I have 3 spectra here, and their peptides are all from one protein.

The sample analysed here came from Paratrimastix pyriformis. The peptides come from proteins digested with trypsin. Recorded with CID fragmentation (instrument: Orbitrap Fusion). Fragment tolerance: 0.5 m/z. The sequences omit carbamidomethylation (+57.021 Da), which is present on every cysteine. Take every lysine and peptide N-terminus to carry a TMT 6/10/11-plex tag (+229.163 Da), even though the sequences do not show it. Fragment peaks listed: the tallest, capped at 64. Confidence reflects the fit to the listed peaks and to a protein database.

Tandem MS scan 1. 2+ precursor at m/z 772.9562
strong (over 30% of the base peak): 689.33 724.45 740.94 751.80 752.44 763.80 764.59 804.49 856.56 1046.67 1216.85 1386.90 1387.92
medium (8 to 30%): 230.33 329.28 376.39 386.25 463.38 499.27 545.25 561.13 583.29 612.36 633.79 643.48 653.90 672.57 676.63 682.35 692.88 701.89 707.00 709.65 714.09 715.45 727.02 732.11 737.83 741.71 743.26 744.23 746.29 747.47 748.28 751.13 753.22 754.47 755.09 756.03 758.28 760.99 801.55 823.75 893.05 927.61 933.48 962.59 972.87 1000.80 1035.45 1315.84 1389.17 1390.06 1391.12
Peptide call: VGILEDQANK
Match probability: 99%
Annotated peaks:
856.56	b(6)
689.33	y(4)
1046.67	y(7)
804.49	y(5)
1216.85	y(9)
763.80	precursor-18^2
933.48	y(6)
386.25	b(2)
329.28	b(1)
499.27	b(3)
612.36	b(4)
376.39	y(1)

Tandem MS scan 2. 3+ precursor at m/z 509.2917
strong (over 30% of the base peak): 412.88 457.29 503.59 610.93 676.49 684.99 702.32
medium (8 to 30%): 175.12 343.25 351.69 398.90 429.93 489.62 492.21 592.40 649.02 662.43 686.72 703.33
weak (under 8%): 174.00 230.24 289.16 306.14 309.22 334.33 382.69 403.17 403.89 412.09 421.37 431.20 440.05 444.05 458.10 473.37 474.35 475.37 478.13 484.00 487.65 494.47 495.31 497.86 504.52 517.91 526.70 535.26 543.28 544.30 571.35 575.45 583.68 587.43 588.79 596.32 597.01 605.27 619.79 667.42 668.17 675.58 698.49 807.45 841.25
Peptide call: INPNRPIWMR
Match probability: 99%
Annotated peaks:
676.49	b(9)^2
702.32	y(5)
412.88	b(5)^2
610.93	b(8)^2
457.29	b(2)
503.59	precursor-18^3
592.40	y(9)^2
703.33	y(5) isotope
492.21	y(3)
175.12	y(1)
429.93	y(6)^2
351.69	y(5)^2
343.25	b(1)
517.91	b(7)^2
535.26	y(8)^2
458.10	b(2) isotope
289.16	y(2)-17
605.27	y(4)
306.14	y(2)

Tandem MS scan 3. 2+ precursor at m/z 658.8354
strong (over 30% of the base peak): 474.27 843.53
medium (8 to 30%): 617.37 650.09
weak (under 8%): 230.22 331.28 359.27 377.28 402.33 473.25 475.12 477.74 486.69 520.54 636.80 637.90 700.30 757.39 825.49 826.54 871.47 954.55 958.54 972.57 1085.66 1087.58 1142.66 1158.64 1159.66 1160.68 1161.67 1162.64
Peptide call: EDPEGNTLGR
Match probability: 99%
Annotated peaks:
843.53	y(8)
474.27	b(2)
617.37	y(6)
650.09	precursor-18^2
700.30	b(4)
359.27	b(1)
475.12	b(2) isotope
958.54	y(9)
825.49	y(8)-18
871.47	b(6)
972.57	b(7)
1142.66	b(9)
331.28	a(1)
1085.66	b(8)
954.55	b(7)-18
757.39	b(5)

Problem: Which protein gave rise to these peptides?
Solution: Endoplasmin (PAPYR_2601, A0ABQ8UPP2).

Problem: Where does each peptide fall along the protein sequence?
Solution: EDPEGNTLGR (184-193), INPNRPIWMR (340-349), VGILEDQANK (488-497).

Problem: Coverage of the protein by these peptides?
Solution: 30 of 706 residues covered (4%).